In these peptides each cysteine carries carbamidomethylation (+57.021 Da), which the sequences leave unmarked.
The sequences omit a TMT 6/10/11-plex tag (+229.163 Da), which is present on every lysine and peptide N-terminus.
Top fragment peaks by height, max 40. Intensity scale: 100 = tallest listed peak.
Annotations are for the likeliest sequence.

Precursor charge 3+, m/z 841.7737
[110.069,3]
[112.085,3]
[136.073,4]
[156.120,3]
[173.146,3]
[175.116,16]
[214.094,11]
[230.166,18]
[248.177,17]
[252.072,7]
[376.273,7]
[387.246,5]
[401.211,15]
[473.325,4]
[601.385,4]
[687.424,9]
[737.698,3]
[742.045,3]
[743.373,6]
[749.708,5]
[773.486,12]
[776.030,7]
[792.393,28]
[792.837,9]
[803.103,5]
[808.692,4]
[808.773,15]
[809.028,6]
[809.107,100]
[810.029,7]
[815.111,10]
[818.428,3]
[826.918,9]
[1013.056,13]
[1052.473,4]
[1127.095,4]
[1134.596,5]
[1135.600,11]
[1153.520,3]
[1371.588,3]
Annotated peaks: 175.116 (y1 +R), 401.211 (y3 +PE), 773.486 (b3 +KAD), 387.246 (b3^2+), 687.424 (b6^2+ +WGK), 1052.473 (y9-H3PO4), 826.918 (y12-H3PO4^2+), 1013.056 (b12-H3PO4^2+), 809.107 (parent-H3PO4^3+), 112.085 (immonium R-NH3), 230.166 (tag ion)
Match: KADWGKPVCPES[+79.9663]PER, 0.90
Modifications: phosphorylation on S12 | Formula: C100[13C]12H179N25[15N]3O33PS | Calculated monoisotopic mass: 2522.2961 Da | Share of listed intensity explained: 50% | Backbone bonds with an ion: 4 of 14 | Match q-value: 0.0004 | From protein: BRCA1-A complex subunit RAP80 (uimc1, A0A8M1RMY1) | Taxon: Danio rerio | Precursor neutral mass: 2522.299 Da | Residues whose order the peaks leave open: K1-D3, W4-K6, P7-S12, P13-E14

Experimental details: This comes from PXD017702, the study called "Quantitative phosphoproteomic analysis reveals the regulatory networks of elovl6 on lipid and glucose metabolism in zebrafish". Taxonomy: Danio rerio. Digested with trypsin. Fragmentation was carried out by HCD, with Q Exactive Plus as the instrument.